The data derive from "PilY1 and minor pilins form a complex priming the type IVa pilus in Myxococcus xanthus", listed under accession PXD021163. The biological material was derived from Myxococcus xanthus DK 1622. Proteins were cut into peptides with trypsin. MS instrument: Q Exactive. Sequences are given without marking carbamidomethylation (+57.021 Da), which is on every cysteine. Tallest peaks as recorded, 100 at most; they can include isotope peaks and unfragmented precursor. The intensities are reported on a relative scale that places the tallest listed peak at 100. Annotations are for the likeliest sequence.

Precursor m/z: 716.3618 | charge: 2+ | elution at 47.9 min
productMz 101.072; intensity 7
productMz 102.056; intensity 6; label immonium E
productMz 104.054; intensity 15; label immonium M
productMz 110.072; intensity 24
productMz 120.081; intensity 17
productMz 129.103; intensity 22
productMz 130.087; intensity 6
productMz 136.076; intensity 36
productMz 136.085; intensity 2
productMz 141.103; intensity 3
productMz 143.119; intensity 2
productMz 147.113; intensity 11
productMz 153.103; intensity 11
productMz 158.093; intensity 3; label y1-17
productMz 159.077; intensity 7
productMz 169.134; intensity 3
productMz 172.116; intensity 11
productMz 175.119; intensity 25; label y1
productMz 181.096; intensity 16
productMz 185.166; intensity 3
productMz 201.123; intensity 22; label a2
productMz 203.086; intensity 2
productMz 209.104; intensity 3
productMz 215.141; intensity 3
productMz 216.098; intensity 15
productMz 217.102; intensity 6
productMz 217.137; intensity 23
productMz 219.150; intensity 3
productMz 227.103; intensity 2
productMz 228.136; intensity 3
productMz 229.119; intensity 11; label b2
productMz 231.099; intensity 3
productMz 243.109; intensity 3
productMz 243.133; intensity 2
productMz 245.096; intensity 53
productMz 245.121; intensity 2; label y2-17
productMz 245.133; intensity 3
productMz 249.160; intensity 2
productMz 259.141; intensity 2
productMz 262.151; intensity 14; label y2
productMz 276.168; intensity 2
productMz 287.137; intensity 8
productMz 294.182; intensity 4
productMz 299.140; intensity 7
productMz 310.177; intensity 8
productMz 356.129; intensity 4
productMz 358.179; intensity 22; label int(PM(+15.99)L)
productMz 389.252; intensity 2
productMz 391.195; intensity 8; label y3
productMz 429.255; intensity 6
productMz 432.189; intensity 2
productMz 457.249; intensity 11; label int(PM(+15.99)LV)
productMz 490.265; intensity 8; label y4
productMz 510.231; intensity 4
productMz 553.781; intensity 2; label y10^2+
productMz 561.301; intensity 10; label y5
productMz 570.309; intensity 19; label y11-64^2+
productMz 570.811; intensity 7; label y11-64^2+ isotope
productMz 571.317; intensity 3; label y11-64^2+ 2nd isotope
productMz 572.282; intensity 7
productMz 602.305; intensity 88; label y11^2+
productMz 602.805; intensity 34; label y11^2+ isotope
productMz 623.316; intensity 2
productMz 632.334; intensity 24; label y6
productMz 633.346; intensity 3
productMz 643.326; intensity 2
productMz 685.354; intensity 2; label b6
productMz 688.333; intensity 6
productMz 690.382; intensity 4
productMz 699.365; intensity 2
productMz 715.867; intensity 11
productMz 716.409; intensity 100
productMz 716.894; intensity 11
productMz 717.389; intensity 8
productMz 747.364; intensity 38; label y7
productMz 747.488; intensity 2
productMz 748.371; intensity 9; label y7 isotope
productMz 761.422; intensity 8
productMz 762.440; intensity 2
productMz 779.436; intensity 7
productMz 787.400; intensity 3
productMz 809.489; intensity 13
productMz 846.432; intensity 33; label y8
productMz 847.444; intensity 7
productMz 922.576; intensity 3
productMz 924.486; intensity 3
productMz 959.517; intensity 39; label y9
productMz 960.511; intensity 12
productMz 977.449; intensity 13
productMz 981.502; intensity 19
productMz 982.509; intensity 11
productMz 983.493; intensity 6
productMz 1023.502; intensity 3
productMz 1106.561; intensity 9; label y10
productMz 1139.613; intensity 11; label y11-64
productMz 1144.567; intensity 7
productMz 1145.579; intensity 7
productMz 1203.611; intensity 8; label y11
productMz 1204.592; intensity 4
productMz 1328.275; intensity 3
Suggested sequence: VEPM(+15.99)LVDAAVESR, 99%
Calculated monoisotopic mass: 1430.7075 Da | Bond coverage: 11 of 12 | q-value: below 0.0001 | Protein: Glutamine--tRNA ligase (glnS, Q1D9U0) | Protein positions: 509-521 | Organism: Myxococcus xanthus | Neutral mass: 1430.709 Da